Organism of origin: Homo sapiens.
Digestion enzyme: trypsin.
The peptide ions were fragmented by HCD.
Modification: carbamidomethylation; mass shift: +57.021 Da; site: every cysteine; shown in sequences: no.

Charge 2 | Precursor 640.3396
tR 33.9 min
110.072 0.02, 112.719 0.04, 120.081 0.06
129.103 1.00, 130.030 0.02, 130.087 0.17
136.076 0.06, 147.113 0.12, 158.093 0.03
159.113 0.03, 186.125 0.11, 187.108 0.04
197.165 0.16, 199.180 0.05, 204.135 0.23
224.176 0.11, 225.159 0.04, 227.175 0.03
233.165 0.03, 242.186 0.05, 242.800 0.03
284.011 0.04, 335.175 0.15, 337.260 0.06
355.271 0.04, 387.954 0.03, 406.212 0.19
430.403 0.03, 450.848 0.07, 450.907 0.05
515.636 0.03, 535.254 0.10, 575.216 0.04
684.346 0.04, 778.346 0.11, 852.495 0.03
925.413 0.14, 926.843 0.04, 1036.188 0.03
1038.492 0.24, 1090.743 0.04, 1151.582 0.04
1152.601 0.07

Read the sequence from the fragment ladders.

For the precursor at m/z 640.3396 in charge state 2+, the neutral mass is 1278.665 Da.

y ladder from the C-terminus, baseline water + proton = 19.018:
y1 147.113: +128.095 = K
y2 204.135: +57.022 = G
y3 335.175: +131.040 = M
y4 406.212: +71.037 = A
y5 535.254: +129.042 = E
y7 778.346: +243.092 = perhaps D + Q, or E + N, or G + W (order unknown)
y8 925.413: +147.067 = F
y9 1038.492: +113.079 = L/I
y10 1151.582: +113.090 = L/I
MH+ minus the last y ion: 128.09 = K

From a start of one proton (1.007), the b ions read from the N-terminal end:
b2 242.186: +241.179 = perhaps K + L/I (order unknown)
b3 355.271: +113.085 = L/I

Reading, N- to C-terminus: KLLF<243.092>EAMGK (unresolved stretches are given as masses). Any L could be I.

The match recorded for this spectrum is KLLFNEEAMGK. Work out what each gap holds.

NE accounts for the 243.092 gap (calc. 243.086).
Total: 1278.664 Da calculated, 1278.665 Da from the precursor.

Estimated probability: 99%
Fragment matches:
ion	m/z
immonium F	120.081
y1-H2O+	129.103
y1-NH3+	130.087
y1+	147.113
y2-H2O+	186.125
y2-NH3+	187.108
internal LL-CO	199.180
y2+	204.135
b2-H2O+	224.176
b2-NH3+	225.159
internal LL	227.175
b2+	242.186
y3+	335.175
b3-H2O+	337.260
b3+	355.271
y4+	406.212
y5+	535.254
y7+	778.346
y8+	925.413
y9+	1038.492
y10+	1151.582